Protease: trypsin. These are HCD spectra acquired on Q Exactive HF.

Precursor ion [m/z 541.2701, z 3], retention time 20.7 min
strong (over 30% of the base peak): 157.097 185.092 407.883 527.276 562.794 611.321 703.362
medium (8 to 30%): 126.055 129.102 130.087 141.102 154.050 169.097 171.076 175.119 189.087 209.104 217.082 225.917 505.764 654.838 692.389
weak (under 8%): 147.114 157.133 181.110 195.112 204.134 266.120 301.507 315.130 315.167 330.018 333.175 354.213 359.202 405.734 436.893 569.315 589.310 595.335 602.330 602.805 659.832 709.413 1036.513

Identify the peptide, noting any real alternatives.
SEPSPAGGETPPRPSR
ID confidence: very high
Also possible: n/a

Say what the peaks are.
y1: 175.119
y3: 359.202
y6: 709.413
y7^2: 405.734
y10^2: 527.276
y11^2: 562.794
y12^2: 611.321
y13^2: 654.838
y13^3: 436.893
y14^2: 703.362
b2: 217.082
y5-NH3: 595.335
y6-NH3: 692.389
y10-NH3: 1036.513
y12-NH3^2: 602.805
a2: 189.087
internal PA-CO: 141.102
internal PS-CO: 157.097
internal PA: 169.097
internal PS: 185.092
internal PP: 195.112
internal AGGE: 315.130